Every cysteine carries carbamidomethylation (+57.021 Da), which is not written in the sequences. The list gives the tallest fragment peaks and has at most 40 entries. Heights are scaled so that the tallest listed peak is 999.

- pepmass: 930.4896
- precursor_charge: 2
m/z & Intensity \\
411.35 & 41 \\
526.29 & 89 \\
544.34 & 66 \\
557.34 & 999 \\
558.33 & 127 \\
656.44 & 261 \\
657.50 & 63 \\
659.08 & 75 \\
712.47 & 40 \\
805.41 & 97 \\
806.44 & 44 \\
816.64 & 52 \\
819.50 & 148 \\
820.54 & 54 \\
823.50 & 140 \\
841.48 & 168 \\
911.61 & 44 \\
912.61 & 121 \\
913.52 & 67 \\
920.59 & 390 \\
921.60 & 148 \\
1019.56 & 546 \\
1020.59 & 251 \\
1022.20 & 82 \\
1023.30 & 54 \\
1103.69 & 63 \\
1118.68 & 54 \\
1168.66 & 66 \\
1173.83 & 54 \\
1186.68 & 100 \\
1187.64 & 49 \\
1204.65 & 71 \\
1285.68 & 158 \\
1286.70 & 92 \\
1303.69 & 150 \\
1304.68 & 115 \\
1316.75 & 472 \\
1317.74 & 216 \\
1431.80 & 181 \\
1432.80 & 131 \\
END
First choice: EVSIDPTVVTYVPTSPR, confident
Precursor error: -1.6 ppm | Share of listed intensity explained: 85% | Bond coverage: 9 of 16 | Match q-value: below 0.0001 | Source protein: Protein lap4 (CGI_10025025, K1QIL3) | Protein positions: 602-618 | Species: Magallana gigas | Residues whose order the peaks leave open: E1-V2, S3-I4, P6-T7, P13-R17
Assigned peaks:
ion	m/z
b4-H2O	411.35
b5-H2O	526.29
b5	544.34
y5	557.34
y5 isotope	558.33
y6	656.44
y6 isotope	657.50
y12(2+)	659.08
y15(2+)	816.64
y7	819.50
y7 isotope	820.54
b8-H2O	823.50
b8	841.48
y8	920.59
y9	1019.56
y9 isotope	1020.59
y10	1118.68
b11-H2O	1186.68
b11	1204.65
b12-H2O	1285.68
b12-H2O isotope	1286.70
b12	1303.69
b12 isotope	1304.68
y12	1316.75
y12 isotope	1317.74
y13	1431.80
y13 isotope	1432.80

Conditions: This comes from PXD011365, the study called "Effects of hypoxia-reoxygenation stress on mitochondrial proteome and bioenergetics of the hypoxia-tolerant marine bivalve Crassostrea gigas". Origin (species): Magallana gigas. Sample details: material: gill mitochondria; extract: phosphoprotein-enriched mitochondrial proteins. The enzyme used for digestion was trypsin. Fragments were measured at unit resolution, so match them within 0.5 m/z.